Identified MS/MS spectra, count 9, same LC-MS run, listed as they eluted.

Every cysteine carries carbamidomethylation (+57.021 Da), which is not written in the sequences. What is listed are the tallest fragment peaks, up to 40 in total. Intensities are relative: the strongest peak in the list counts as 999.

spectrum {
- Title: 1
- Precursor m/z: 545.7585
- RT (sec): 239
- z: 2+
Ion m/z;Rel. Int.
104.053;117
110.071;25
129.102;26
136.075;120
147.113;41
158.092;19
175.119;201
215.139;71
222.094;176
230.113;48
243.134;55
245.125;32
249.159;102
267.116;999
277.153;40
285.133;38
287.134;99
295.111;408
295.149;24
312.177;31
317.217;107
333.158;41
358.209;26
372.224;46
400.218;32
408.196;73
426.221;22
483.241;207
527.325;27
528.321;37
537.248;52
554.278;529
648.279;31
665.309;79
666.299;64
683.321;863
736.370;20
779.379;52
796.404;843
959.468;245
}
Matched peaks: 104.053 immonium M; 110.071 immonium H; 136.075 immonium Y; 158.092 y1-NH3; 175.119 y1; 215.139 IE-CO internal; 243.134 IE internal; 249.159 YI-CO internal; 267.116 a2; 277.153 YI internal; 295.111 b2; 295.149 y2-NH3; 312.177 y2; 333.158 y6-H2O²⁺; 408.196 b3; 426.221 y3; 483.241 y4; 554.278 y5; 666.299 y6-NH3; 683.321 y6; 779.379 y7-NH3; 796.404 y7; 959.468 y8
Match: MYIEAGNHR
Assignment confidence: near certain, 99%
Theoretical neutral mass: 1089.5026 Da

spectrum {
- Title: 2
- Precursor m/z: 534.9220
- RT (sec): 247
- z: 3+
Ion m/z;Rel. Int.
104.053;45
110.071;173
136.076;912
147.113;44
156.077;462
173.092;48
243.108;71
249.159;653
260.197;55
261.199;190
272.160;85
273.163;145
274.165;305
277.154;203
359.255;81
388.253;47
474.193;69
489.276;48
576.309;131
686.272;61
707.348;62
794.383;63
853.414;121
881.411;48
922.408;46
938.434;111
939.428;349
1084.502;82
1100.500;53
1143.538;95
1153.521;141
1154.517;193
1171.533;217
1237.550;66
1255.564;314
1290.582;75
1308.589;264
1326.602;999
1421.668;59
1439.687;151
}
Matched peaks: 110.071 immonium H; 136.076 immonium Y; 156.077 y1; 173.092 AT internal; 243.108 y2; 249.159 a2; 277.154 b2; 474.193 y5; 686.272 y7; 922.408 y9-NH3; 939.428 y9; 1154.517 y11; 1237.550 y12-H2O; 1255.564 y12; 1308.589 y13-H2O; 1326.602 y13; 1421.668 y14-H2O; 1439.687 y14
Match: YLATSQPRPDSSGSH
Assignment confidence: near certain, 99%
Theoretical neutral mass: 1601.7434 Da

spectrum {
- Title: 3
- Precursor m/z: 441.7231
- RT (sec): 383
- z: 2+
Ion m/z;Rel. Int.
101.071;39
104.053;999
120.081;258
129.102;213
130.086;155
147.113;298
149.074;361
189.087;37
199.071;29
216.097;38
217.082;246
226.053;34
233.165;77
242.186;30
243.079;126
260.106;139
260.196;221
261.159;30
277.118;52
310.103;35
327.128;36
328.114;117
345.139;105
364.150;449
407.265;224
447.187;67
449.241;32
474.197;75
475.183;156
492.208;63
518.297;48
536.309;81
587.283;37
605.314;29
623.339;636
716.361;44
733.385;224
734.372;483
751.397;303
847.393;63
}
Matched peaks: 101.071 immonium Q; 104.053 immonium M; 120.081 immonium F; 129.102 y1-H2O; 130.086 y1-NH3; 147.113 y1; 189.087 SE-CO internal; 199.071 SE-H2O internal; 216.097 QS internal; 217.082 SE internal; 233.165 FI-CO internal; 242.186 y2-H2O; 243.079 b2-NH3; 260.106 b2; 260.196 y2; 261.159 FI internal; 277.118 EF internal; 327.128 QSE-H2O internal; 345.139 QSE internal; 364.150 SEF internal; 407.265 y3; 492.208 QSEF internal; 518.297 y4-H2O; 536.309 y4; 623.339 y5; 733.385 y6-H2O; 734.372 y6-NH3; 751.397 y6
Match: MQSEFIK
Assignment confidence: near certain, 99%
Theoretical neutral mass: 881.4317 Da

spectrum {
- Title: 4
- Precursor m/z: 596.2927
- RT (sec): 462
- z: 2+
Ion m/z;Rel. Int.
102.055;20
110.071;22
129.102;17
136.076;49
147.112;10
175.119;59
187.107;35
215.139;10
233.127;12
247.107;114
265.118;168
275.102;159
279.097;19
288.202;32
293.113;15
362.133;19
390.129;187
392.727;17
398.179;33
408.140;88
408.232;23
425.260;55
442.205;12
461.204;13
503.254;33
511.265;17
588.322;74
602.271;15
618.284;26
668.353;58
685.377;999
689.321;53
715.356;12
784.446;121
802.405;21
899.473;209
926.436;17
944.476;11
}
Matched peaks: 102.055 a1; 110.071 immonium H; 136.076 immonium Y; 175.119 y1; 265.118 a2; 275.102 b2-H2O; 279.097 YD internal; 288.202 y2; 293.113 b2; 390.129 b3-H2O; 392.727 y6²⁺; 398.179 PYH internal; 408.140 b3; 408.232 y3-NH3; 425.260 y3; 511.265 PYHI internal; 588.322 y4; 668.353 y5-NH3; 685.377 y5; 784.446 y6; 899.473 y7
Match: EYDVPYHIR
Assignment confidence: near certain, 99%
Theoretical neutral mass: 1190.5720 Da

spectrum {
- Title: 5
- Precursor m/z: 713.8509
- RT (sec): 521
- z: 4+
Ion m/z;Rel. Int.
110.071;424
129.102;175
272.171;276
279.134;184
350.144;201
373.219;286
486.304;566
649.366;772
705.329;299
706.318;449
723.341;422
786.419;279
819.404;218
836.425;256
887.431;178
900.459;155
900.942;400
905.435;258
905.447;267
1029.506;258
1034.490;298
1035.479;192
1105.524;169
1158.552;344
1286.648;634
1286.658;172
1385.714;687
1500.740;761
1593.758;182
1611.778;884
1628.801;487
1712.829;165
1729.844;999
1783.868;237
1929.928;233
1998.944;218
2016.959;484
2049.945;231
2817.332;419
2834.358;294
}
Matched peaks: 110.071 immonium H; 272.171 y2; 350.144 b3-NH3; 373.219 y3; 486.304 y4; 649.366 y5; 705.329 b6-H2O; 706.318 b6-NH3; 723.341 b6; 786.419 y6; 819.404 b7-NH3; 836.425 b7; 900.459 y7; 900.942 y15²⁺; 905.447 b8-H2O; 1029.506 y8; 1034.490 b9-H2O; 1035.479 b9-NH3; 1105.524 b10-H2O; 1158.552 y9; 1286.648 y10; 1385.714 y11; 1500.740 y12; 1611.778 y13-NH3; 1628.801 y13; 1712.829 y14-NH3; 1729.844 y14; 1783.868 y15-NH3; 1929.928 y16; 1998.944 y17-H2O; 2016.959 y17; 2049.945 b18-NH3
Match: QTHLQDLSEATQDVKEENHYLTPR
Assignment confidence: near certain, 99%
Theoretical neutral mass: 2851.3737 Da

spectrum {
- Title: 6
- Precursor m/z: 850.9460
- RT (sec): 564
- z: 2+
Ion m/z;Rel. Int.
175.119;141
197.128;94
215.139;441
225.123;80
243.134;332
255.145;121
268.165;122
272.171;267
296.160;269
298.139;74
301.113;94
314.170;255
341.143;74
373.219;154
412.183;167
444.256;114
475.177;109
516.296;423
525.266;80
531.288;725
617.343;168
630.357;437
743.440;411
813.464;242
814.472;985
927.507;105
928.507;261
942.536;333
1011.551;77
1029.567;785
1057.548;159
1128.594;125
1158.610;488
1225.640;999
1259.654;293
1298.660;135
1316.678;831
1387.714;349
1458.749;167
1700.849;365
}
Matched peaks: 175.119 y1; 215.139 a2; 225.123 b2-H2O; 243.134 b2; 255.145 y2-NH3; 272.171 y2; 296.160 b3-H2O; 314.170 b3; 373.219 y3; 444.256 y4; 525.266 b6-H2O; 531.288 y5; 630.357 y6; 743.440 y7; 814.472 y8; 942.536 y9; 1011.551 y10-H2O; 1029.567 y10; 1158.610 y11; 1259.654 y12; 1298.660 y13-H2O; 1316.678 y13; 1387.714 y14; 1458.749 y15
Match: ELAAGTESQALVSATPR
Assignment confidence: near certain, 99%
Theoretical neutral mass: 1699.8741 Da

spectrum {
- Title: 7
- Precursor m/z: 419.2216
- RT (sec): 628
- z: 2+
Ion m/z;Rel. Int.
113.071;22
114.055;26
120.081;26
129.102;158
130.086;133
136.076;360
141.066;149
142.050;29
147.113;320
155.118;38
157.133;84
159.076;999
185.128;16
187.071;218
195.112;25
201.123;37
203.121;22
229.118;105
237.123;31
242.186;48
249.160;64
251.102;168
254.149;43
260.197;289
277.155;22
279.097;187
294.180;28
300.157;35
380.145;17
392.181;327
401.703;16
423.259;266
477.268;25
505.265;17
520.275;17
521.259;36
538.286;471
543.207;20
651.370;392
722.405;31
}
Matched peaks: 129.102 y1-H2O; 130.086 y1-NH3; 136.076 immonium Y; 147.113 y1; 157.133 AL-CO internal; 159.076 a2; 185.128 AL internal; 187.071 b2; 201.123 LD-CO internal; 229.118 LD internal; 242.186 y2-H2O; 249.160 YL-CO internal; 251.102 DY-CO internal; 260.197 y2; 277.155 YL internal; 279.097 DY internal; 300.157 b3; 392.181 LDY internal; 423.259 y3; 505.265 LDYL internal; 520.275 y4-H2O; 521.259 y4-NH3; 538.286 y4; 651.370 y5; 722.405 y6
Match: DALDYLK
Assignment confidence: near certain, 99%
Theoretical neutral mass: 836.4280 Da

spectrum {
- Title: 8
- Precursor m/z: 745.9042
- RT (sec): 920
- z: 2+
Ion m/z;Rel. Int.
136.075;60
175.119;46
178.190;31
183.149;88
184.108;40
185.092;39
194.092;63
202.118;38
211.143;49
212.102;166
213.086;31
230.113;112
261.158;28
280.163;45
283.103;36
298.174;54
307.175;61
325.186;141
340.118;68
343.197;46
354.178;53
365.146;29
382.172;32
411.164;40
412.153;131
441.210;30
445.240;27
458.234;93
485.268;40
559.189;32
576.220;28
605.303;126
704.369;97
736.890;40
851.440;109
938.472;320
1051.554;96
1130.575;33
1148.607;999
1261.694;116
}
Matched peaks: 175.119 y1; 183.149 LP-CO internal; 202.118 a2; 211.143 LP internal; 212.102 b2-H2O; 213.086 b2-NH3; 230.113 b2; 280.163 PLS-H2O internal; 298.174 PLS internal; 325.186 b3-H2O; 343.197 b3; 441.210 y4-NH3; 445.240 PLSF internal; 458.234 y4; 605.303 y5; 704.369 y6; 736.890 precursor-H2O²⁺; 851.440 y7; 938.472 y8; 1051.554 y9; 1148.607 y10; 1261.694 y11
Match: QTLPLSFVFGPER
Assignment confidence: near certain, 99%
Theoretical neutral mass: 1489.7929 Da

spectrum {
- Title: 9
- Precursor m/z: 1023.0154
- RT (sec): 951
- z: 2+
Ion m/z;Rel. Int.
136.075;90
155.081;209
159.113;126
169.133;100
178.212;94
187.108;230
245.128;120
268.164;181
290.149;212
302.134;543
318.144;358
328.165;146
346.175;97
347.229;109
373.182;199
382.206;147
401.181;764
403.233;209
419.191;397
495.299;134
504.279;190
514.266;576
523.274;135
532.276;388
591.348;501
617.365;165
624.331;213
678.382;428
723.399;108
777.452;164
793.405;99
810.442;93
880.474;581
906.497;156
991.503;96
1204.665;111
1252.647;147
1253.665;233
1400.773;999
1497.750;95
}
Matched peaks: 159.113 a2; 187.108 b2; 302.134 b3; 523.274 y5; 880.474 y8; 991.503 y9-NH3; 1252.647 y11; 1497.750 y14
Match: SVDVFGSTPFQPFLTSTSK
Assignment confidence: very likely, 90%
Theoretical neutral mass: 2044.0153 Da

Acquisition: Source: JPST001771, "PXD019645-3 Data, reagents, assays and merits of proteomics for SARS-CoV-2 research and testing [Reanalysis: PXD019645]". Experimental condition: material: cells. Protease: trypsin. What were the spectra measured on? Orbitrap Fusion Lumos.